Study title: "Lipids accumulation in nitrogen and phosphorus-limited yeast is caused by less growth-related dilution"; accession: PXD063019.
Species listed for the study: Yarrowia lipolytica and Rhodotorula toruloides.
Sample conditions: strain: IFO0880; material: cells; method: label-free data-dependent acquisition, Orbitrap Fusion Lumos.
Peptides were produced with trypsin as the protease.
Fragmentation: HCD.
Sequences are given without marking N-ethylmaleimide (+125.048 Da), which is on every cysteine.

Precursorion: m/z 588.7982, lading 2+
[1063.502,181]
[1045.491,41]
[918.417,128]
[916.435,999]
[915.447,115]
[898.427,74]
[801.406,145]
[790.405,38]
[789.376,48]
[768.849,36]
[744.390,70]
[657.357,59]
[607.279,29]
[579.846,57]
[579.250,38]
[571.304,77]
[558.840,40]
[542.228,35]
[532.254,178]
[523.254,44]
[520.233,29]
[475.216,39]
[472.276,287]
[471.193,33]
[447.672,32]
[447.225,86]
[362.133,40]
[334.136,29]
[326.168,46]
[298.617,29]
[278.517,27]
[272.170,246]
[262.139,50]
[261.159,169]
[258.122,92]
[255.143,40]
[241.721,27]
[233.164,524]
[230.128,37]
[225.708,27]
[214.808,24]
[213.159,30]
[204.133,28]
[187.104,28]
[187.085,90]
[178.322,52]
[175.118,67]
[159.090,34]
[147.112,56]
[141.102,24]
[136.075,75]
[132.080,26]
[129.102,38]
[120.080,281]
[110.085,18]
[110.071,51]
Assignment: IFN[Deamidated]GSGQPIDK, very strong
Mods: deamidation on N3 | Elemental formula: C52H81N13O18 | Calculated mass: 1175.5823 Da | Backbone bonds with an ion: 8 of 10 | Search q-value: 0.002
Fragment matches: 916.435 -> y9, 233.164 -> a2, 472.276 -> y4, 120.080 -> Imm-F, 1063.502 -> y10, 532.254 -> y10^2+, 261.159 -> b2, 801.406 -> y8, 915.447 -> b9, 898.427 -> b9-NH3, 744.390 -> y7, 657.357 -> y6, 147.112 -> y1, 262.139 -> y2, 326.168 -> int PID, 523.254 -> y10-H2O^2+, 1045.491 -> y10-H2O, 129.102 -> y1-H2O, 520.233 -> b5